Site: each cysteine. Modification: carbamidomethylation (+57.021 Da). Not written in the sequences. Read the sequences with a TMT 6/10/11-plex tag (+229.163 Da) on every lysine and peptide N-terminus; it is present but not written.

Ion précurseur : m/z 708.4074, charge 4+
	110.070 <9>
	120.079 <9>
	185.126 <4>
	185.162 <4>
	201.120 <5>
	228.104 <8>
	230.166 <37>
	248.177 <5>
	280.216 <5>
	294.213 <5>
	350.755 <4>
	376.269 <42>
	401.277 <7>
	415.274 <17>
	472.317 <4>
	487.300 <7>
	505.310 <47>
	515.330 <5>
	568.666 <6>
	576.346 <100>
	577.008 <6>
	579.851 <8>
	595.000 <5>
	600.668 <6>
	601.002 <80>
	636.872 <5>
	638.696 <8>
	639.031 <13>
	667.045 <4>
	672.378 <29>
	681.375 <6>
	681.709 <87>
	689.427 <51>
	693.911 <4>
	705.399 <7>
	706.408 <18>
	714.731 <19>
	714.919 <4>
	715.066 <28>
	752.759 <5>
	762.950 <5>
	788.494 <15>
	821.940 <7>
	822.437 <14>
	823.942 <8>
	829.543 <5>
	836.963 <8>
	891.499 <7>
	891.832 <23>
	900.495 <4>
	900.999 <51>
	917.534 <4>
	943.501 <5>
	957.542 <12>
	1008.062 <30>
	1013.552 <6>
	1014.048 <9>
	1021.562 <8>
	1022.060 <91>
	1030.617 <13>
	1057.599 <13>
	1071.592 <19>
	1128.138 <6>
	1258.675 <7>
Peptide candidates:
1) KLELSENRISGDLEVLAEK, 99%
Modified residues: only the fixed ones; Elemental formula: C116[13C]12H219N28[15N]3O39; Calculated mass: 2829.6420 Da; Precursor mass error: -14.7 ppm; Bonds covered: 14 of 18; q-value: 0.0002
Assigned peaks:
185.126	internal LA
201.120	internal LS
230.166	whole tag
294.213	b1^2+
350.755	b2^2+
376.269	y1
415.274	b3^2+
487.300	y2-H2O
505.310	y2
515.330	b5^2+
576.346	y3
579.851	b6^2+
601.002	b12^3+
636.872	b7^2+
638.696	b13^3+
639.031	b13^3+ isotope
681.709	b14^3+
689.427	y4
706.408	b8-NH3^2+
714.731	b15^3+
714.919	b8^2+
715.066	b15^3+ isotope
762.950	b9-NH3^2+
788.494	y5
829.543	b3
836.963	y13^2+
900.999	b12^2+
917.534	y6
957.542	b13^2+
1013.552	b14-NH3^2+
1014.048	b14-NH3^2+ isotope
1022.060	b14^2+
1030.617	y7
1071.592	b15^2+
1128.138	b16^2+

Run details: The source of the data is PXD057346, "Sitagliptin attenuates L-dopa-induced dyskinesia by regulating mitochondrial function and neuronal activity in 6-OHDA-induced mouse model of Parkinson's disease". Taxon: Mus musculus. Recorded for this sample: run type: fraction series; material: striatum; mixed conditions: vehicle + L-dopa and sitagliptin + L-dopa; fraction: fraction 03. The peptides come from proteins digested with trypsin. Peptides were fragmented with HCD and the spectra were recorded on Orbitrap Exploris 240.